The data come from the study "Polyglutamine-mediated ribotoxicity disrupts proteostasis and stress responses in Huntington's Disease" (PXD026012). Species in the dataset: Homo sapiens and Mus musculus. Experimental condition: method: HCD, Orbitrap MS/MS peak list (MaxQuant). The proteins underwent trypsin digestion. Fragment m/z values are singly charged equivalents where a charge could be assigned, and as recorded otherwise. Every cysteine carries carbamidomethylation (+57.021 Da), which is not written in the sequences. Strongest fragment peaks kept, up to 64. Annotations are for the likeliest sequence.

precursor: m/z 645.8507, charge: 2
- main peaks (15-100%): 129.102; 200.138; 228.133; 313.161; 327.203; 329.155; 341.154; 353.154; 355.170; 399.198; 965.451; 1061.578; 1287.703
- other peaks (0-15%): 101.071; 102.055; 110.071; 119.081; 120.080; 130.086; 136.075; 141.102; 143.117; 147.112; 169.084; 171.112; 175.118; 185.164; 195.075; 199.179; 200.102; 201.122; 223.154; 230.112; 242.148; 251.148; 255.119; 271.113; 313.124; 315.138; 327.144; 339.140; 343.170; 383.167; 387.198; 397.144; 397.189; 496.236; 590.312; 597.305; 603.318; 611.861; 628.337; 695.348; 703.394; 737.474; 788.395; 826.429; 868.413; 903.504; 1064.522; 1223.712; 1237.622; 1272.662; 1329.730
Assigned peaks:
101.071,Imm-Q
129.102,y1-H2O
130.086,y1-NH3
147.112,y1
230.112,b2
590.312,y6
703.394,y7
903.504,y8
1061.578,y10
Top hit: TQGTK[Lactyl]IASDGLK, probability 40%